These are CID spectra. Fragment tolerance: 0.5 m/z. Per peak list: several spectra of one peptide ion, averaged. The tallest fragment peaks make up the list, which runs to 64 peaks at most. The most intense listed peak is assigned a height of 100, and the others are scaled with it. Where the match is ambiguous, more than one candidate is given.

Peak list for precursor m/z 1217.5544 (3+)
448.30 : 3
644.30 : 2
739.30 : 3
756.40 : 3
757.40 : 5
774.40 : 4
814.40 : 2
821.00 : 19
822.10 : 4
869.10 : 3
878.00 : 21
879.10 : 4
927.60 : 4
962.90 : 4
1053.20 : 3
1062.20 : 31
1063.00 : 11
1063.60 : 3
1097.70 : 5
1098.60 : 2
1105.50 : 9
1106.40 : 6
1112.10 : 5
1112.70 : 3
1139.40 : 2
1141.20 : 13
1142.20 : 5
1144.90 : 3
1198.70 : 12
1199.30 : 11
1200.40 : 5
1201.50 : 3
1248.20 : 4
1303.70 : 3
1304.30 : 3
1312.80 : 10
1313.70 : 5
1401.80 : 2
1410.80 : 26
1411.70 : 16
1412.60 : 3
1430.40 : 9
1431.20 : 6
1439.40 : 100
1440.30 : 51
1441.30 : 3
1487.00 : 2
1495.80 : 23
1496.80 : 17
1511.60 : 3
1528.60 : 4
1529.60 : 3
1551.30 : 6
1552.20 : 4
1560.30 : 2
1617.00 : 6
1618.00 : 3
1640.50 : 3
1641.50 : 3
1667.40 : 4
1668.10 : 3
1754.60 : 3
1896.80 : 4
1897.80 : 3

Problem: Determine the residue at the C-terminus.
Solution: Arginine, written R.

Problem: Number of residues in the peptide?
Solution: Its length is 34 residues.

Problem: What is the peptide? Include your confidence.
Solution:
1. FAVTNQIGPVEVDSAPTAVNPC[Carbamidomethyl]YDGSHTC[Carbamidomethyl]DTTAR - very high, 99%

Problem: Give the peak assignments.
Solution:
448.30,y4
644.30,b6-NH3
756.40,b7-H2O
757.40,b7-NH3
774.40,b7
814.40,b8-NH3
821.00,y14 2+
878.00,y15 2+
927.60,y16 2+
962.90,y17 2+
1062.20,y19 2+
1097.70,y20 2+
1105.50,y10
1106.40,y10 iso1
1141.20,y21 2+
1198.70,y22 2+
1248.20,y23 2+
1312.80,y24 2+
1410.80,y26 2+
1430.40,y27-H2O 2+
1439.40,y27 2+
1495.80,y28 2+
1528.60,b15
1529.60,b15 iso1
1617.00,y30 2+
1640.50,y14
1641.50,y14 iso1
1667.40,y31 2+
1754.60,y15
1896.80,b19
1897.80,b19 iso1

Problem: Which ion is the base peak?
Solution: m/z: 1439.40 | Ion: y27 2+ | Description: the last 27 residues (GPVEVDSAPTAVNPCYDGSHTCDTTAR), charge 2+

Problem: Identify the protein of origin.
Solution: Nidogen-2 (Nid2, B5DFC9), residues 758 to 791.